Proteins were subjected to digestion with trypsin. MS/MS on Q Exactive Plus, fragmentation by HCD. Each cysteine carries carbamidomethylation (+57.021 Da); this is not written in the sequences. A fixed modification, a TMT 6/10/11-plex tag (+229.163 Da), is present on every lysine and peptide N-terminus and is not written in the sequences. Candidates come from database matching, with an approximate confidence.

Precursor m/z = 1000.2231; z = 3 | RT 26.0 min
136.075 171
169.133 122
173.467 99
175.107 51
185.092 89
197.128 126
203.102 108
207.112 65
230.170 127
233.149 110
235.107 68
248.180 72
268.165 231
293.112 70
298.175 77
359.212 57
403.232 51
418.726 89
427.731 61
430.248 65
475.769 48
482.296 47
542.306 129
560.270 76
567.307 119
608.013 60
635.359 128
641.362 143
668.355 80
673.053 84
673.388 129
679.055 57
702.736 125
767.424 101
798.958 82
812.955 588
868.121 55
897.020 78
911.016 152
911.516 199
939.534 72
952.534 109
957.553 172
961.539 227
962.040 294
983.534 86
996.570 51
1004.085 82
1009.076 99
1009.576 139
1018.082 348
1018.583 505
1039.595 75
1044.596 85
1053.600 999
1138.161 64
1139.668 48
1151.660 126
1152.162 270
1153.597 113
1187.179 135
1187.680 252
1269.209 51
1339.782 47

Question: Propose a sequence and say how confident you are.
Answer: EAHTVSIADNKPVTLAPVAYETTI 99%

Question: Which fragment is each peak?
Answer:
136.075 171 Y immonium
169.133 122 int. PV-CO
173.467 99 unknown
175.107 51 int. TT-CO
185.092 89 int. TT-H2O
197.128 126 int. PV
203.102 108 int. TT
207.112 65 int. AY-CO
230.170 127 cleaved tag
233.149 110 y2
235.107 68 int. AY
248.180 72 unknown
268.165 231 int. APV
293.112 70 int. YE
298.175 77 int. PVT
359.212 57 b1
403.232 51 unknown
418.726 89 b6-H2O++
427.731 61 b6++
430.248 65 b2
475.769 48 unknown
482.296 47 int. PVTLA
542.306 129 unknown
560.270 76 int. PVAYE
567.307 119 b3
608.013 60 unknown
635.359 128 unknown
641.362 143 unknown
668.355 80 b4
673.053 84 unknown
673.388 129 unknown
679.055 57 unknown
702.736 125 unknown
767.424 101 b5
798.958 82 unknown
812.955 588 b11++
868.121 55 unknown
897.020 78 unknown
911.016 152 b13++
911.516 199 b13++ isotope
939.534 72 unknown
952.534 109 b14-H2O++
957.553 172 unknown
961.539 227 b14++
962.040 294 b14++ isotope
983.534 86 unknown
996.570 51 unknown
1004.085 82 unknown
1009.076 99 b15-H2O++
1009.576 139 b15-NH3++
1018.082 348 b15++
1018.583 505 b15++ isotope
1039.595 75 unknown
1044.596 85 b16-H2O++
1053.600 999 b16++
1138.161 64 unknown
1139.668 48 unknown
1151.660 126 b18++
1152.162 270 b18++ isotope
1153.597 113 b9
1187.179 135 b19++
1187.680 252 b19++ isotope
1269.209 51 unknown
1339.782 47 unknown